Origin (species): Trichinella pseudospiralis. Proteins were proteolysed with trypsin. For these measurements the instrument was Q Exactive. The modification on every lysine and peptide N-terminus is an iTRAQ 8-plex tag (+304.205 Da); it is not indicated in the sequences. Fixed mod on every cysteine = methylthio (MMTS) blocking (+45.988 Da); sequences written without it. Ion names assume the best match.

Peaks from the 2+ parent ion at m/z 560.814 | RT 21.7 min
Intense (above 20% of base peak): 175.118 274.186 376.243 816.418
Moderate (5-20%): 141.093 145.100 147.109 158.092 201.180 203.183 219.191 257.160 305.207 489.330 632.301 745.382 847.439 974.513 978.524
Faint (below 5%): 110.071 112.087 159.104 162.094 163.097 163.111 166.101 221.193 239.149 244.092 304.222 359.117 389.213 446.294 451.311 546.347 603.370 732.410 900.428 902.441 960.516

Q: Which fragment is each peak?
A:
ion	m/z
y2	274.186
b1	376.243
y1	175.118
b6	847.439
y7	745.382
y1-NH3	158.092
y6	632.301
y2-NH3	257.160
b2	489.330
b5	732.410
y3	389.213
int. GGED	359.117
immonium R-NH3	112.087
b3	546.347
int. GGE	244.092
b4	603.370

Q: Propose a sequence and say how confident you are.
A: ALGGEDVR
Estimated confidence: confident
Close rivals: none close

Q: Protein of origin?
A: Alpha-2-HS-glycoprotein (AHSG, P12763, Bos taurus), residues 238 to 245.

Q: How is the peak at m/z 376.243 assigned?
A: The annotation at m/z 376.243 is b1, which stands for the first residue (A), charge 1+.

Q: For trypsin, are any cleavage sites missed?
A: Zero missed sites.

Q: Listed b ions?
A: b1, b2, b3, b4, b5 and b6.